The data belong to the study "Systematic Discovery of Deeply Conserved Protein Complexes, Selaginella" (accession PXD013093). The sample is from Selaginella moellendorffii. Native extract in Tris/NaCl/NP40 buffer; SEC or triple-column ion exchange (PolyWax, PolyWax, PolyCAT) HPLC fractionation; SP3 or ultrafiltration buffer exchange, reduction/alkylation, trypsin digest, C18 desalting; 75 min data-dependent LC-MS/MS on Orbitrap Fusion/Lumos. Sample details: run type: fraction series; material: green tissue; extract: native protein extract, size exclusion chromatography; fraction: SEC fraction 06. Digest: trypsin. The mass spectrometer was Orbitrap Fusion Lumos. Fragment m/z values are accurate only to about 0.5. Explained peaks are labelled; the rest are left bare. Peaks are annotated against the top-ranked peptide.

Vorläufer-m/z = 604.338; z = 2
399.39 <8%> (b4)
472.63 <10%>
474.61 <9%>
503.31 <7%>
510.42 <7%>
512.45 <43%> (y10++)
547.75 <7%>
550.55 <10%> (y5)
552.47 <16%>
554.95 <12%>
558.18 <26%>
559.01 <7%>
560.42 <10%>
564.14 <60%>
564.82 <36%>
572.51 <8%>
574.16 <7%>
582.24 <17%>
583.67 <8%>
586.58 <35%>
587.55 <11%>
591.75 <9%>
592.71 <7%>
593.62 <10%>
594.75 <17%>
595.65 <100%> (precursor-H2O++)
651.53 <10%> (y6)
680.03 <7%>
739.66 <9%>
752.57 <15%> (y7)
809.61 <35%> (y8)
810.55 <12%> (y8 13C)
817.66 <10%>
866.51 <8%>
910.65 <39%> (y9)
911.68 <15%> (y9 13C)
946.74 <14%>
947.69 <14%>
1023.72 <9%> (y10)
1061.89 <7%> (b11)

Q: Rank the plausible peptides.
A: {"LAITGTTGFQAK": "99%"}

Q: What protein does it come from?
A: beta-galactosidase (SELMODRAFT_181800, D8SQD3), residues 846 to 857; the same sequence is also encoded elsewhere (other genes: 1).

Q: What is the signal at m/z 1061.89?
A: m/z 1061.89 is labelled b11, which refers to the first 11 residues (LAITGTTGFQA), charge 1+.

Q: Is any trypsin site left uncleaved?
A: None present.

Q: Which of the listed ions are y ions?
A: y5, y6, y7, y8, y9 and y10.